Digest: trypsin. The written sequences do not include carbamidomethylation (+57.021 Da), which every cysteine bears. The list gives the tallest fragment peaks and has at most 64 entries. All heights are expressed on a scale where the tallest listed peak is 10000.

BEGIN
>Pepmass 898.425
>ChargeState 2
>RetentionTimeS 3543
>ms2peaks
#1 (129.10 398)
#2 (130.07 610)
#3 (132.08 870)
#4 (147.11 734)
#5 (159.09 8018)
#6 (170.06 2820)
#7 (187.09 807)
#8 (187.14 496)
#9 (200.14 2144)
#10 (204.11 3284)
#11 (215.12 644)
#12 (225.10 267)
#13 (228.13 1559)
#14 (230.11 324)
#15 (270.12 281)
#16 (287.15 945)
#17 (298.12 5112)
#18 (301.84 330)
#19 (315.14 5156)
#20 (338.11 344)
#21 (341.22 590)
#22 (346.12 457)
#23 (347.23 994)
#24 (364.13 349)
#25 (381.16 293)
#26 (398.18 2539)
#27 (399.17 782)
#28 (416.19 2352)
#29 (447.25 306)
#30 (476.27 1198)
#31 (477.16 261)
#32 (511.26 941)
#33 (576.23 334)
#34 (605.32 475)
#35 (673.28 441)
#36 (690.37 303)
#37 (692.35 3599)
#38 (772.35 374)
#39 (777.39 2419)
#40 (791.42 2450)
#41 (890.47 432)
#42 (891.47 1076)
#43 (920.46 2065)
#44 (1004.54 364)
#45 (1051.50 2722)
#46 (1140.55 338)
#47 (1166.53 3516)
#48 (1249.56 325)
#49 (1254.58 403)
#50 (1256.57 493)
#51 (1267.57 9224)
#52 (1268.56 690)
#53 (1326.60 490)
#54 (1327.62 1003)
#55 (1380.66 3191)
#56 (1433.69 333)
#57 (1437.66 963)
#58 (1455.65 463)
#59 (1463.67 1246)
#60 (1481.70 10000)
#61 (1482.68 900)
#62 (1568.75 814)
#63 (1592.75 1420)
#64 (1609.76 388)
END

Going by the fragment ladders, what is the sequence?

Precursor neutral mass is 1794.835 Da (m/z 898.425, charge state 2+).

y ions, from the C-terminus, starting at water plus a proton (19.018):
y1 147.11: +128.09 = K
y3 347.23: +200.12 = a gap that fits L/I + S, or T + V (order open)
y4 476.27: +129.04 = E
y5 605.32: +129.05 = E
y6 692.35: +87.03 = S
y7 791.42: +99.07 = V
y8 920.46: +129.04 = E
y9 1051.50: +131.04 = M
y10 1166.53: +115.03 = D
y11 1267.57: +101.04 = T
y12 1380.66: +113.09 = L/I
y13 1481.70: +101.04 = T
y14 1609.76: +128.06 = Q
What remains between the final y ion and the whole peptide (MH+)? 186.08 = W

b series from the N-terminal end, starting value H+ (1.007):
b2 315.14: +314.13 = a gap that fits Q + W (order open)
b3 416.19: +101.05 = T

These steps get as far as WQTLTDMEVSEE[200.12 Da]K, leaving the gaps open. L = Leu or Ile.

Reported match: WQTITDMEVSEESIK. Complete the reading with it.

200.12 = SI (calculated 200.116)
Total: 1794.835 Da calculated, 1794.835 Da from the precursor.

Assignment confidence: almost certain, 99%
Interpreted peaks: y13 at 1481.70; y11 at 1267.57; imm. W at 159.09; b2 at 315.14; b2-NH3 at 298.12; y6 at 692.35; y10 at 1166.53; y12 at 1380.66; y9 at 1051.50; b3-H2O at 398.18; y7 at 791.42; b3 at 416.19; y8 at 920.46; y14-NH3 at 1592.75; y4 at 476.27; y3 at 347.23; a2 at 287.15; b4-H2O at 511.26; b3-NH3 at 399.17; y1 at 147.11; y5 at 605.32; int(SEE) at 346.12; y1-H2O at 129.10; y14 at 1609.76; y11-H2O at 1249.56; int(QT) at 230.11; int(TDME) at 477.16